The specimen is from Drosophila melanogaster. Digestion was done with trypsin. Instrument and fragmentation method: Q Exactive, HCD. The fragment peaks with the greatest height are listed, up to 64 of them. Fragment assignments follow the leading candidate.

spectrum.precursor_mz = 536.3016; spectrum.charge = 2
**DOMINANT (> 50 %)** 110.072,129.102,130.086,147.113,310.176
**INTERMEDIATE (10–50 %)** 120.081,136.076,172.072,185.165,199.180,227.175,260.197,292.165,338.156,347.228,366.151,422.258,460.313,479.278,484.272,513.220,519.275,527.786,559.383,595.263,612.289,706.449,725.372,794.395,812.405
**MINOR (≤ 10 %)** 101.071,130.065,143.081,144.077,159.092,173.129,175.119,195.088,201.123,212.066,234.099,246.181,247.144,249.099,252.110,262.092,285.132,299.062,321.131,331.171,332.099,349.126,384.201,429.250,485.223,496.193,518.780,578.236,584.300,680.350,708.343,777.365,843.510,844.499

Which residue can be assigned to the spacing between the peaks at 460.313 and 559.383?
Here the gap is 99.070, a match for valine (V) with its residue mass of 99.068.

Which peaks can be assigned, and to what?
- y1 +K, 147.113
- y2 +I, 260.197
- y3 +S, 347.228
- y4 +I, 460.313
- y5 +V, 559.383
- y6 +F, 706.449
- y7 +H, 843.510
- y7++, 422.258
- y9++ +GG, 479.278
- b2 +NG, 172.072
- b4 +GH, 366.151
- b5 +F, 513.220
- b6 +V, 612.289
- b7 +I, 725.372
- b8 +S, 812.405
- y1-H2O, 129.102
- y1-NH3, 130.086
- b3-NH3, 212.066
- b4-NH3, 349.126
- b5-NH3, 496.193
- b6-NH3, 595.263
- b7-NH3, 708.343
- b8-H2O, 794.395
- a2, 144.077
- a4, 338.156
- a5, 485.223
- p-NH3++, 527.786
- internal IS-CO, 173.129
- internal GH, 195.088
- internal IS, 201.123
- internal FV, 247.144
- internal GGH, 252.110
- internal HF, 285.132
- internal HFV, 384.201
- imm H, 110.072
- imm F, 120.081

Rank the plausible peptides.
{"NGGHFVISIK": "99%"}

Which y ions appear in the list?
y1, y2, y3, y4, y5, y6, y7 and y9.

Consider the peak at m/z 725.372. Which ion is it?
That peak, m/z 725.372, is b7: the first 7 residues (NGGHFVI), charge 1+.